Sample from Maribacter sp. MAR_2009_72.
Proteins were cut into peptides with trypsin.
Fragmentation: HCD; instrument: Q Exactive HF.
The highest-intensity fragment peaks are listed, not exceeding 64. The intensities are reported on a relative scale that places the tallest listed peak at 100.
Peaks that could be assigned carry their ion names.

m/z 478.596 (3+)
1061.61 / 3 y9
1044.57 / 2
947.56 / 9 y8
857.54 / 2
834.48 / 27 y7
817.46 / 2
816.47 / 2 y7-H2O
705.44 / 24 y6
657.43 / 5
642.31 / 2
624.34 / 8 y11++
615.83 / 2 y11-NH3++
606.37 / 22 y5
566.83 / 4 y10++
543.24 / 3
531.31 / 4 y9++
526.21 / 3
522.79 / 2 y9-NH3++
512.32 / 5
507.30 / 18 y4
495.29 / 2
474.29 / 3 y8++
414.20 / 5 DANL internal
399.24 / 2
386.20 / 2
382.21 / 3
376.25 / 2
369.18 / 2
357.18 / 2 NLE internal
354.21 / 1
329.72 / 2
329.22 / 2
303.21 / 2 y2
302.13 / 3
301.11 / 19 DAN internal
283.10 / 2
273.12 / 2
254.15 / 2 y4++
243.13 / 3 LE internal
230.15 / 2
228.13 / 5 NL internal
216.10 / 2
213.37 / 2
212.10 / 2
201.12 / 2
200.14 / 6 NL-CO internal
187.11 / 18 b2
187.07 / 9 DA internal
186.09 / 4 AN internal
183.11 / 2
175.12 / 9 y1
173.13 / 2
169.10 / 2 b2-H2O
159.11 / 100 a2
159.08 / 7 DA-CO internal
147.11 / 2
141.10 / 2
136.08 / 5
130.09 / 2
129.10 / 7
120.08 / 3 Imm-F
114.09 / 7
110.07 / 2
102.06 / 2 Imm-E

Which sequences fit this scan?
  SVDANLEVVGFKR | 0.99
Likely also present: KGVNLPNTNISLPALTKK [z=4] - 147.11: y1, 376.25: y3, 399.24: b4, 512.32: b5, 657.43: y6, 857.54: y8